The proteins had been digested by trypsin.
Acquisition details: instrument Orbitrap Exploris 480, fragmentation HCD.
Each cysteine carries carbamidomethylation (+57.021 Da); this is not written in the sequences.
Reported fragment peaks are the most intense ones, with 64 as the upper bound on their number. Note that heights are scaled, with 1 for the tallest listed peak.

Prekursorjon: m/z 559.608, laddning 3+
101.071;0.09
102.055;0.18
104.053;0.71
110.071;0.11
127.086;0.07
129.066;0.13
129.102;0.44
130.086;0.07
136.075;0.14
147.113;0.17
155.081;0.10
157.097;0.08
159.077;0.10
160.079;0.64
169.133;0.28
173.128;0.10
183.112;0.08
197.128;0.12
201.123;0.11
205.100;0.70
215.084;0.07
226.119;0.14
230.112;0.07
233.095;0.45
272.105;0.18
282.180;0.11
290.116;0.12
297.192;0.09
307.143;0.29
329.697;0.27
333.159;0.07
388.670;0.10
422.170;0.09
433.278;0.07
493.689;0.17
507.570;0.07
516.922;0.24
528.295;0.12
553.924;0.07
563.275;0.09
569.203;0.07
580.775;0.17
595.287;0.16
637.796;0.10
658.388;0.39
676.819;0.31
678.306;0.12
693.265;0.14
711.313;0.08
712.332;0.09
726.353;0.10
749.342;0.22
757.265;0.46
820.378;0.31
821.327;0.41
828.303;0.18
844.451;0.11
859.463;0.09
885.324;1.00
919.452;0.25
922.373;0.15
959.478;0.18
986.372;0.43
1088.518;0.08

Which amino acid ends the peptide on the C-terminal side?
Lysine, symbol K.

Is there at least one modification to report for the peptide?
Yes, report deamidation on N8.

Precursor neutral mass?
Computed: 1675.802 Da. Method: (m/z − 1.00728) × 3.

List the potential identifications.
AGPVYTEN[Deamidated]GEPQTGKK
Assignment confidence: almost certain, 99%
Not ruled out: none close

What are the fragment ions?
101.071: a2, 102.055: E immonium, 129.066: b2, 129.102: y1-18, 130.086: y1-17, 136.075: Y immonium, 147.113: y1, 226.119: b3, 329.697: y6^2+, 433.278: y4, 516.922: y14^3+, 595.287: y11^2+, 658.388: y6, 676.819: y12^2+, 726.353: y13^2+, 844.451: y8, 959.478: y9, 1088.518: y10